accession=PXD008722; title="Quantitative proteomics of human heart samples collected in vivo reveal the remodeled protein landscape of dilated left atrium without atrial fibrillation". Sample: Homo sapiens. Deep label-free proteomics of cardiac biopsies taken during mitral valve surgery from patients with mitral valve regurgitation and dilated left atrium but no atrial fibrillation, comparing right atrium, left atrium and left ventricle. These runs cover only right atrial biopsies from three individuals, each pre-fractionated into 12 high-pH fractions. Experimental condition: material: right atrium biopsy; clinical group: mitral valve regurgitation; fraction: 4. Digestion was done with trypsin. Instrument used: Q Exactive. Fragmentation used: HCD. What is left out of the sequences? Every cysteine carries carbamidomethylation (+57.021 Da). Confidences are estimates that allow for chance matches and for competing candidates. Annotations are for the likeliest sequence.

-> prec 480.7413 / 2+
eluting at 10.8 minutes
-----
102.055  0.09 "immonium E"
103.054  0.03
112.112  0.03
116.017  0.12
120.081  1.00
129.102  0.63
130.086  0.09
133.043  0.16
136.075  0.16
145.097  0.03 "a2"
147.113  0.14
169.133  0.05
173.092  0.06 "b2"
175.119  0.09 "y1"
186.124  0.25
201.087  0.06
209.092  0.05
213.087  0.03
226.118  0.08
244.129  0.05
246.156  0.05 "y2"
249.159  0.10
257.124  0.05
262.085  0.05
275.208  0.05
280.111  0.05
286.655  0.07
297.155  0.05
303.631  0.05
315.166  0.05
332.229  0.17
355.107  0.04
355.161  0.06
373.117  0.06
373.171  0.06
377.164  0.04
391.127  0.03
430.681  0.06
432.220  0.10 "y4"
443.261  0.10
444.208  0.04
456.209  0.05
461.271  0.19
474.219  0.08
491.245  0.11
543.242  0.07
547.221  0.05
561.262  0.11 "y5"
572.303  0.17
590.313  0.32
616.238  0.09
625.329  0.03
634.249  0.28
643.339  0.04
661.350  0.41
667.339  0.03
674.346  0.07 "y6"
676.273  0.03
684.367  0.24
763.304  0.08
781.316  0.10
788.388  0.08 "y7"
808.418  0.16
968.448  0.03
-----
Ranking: {"ATNLQ[+0.9840]GEAR": 0.90}
Modified residues: deamidation on Q5
Theoretical neutral mass: 959.4672 Da
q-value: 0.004
Order not shown by the fragments: A1-T2, G6-E7